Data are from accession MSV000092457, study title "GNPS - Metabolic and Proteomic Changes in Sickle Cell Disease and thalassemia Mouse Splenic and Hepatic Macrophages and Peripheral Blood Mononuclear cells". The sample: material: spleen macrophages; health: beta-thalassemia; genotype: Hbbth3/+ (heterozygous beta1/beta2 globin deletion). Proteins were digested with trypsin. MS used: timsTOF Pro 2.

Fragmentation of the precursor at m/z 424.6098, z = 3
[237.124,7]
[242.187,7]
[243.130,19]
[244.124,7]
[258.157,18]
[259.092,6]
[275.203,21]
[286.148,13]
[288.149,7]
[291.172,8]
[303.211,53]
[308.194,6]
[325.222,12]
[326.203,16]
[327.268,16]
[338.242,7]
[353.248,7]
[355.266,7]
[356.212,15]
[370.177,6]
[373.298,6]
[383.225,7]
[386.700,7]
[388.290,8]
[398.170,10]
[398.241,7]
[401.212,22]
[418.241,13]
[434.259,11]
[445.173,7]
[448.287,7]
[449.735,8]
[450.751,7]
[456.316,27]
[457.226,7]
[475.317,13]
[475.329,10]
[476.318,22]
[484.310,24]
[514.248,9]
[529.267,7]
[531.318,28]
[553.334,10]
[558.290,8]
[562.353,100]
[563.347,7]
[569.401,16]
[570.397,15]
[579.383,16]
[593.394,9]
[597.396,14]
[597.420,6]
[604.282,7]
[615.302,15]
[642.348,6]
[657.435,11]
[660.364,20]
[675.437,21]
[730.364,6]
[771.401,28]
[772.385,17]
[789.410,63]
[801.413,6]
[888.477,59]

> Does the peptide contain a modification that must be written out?
No.

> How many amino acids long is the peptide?
11 residues long.

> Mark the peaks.
| m/z | ion |
|---|---|
| 275.203 | y2 +KK |
| 388.290 | y3 +L |
| 475.329 | y4 +S |
| 562.353 | y5 +S |
| 675.437 | y6 +I |
| 242.187 | b2 +KI |
| 355.266 | b3 +L |
| 484.310 | b4 +E |
| 597.396 | b5 +I |
| 657.435 | y6-H2O |
| 338.242 | b3-NH3 |
| 579.383 | b5-H2O |
| 434.259 | b8-NH3++ |
| 456.316 | a4 |
| 569.401 | a5 |

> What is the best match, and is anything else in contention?
  KILEIISSLKK | 99%
Apparently also in the isolation window: VVWVEEIDKR/3 at m/z 424.90, with y2 303.211, y3 418.241, y5 660.364, y6 789.410, y7 888.477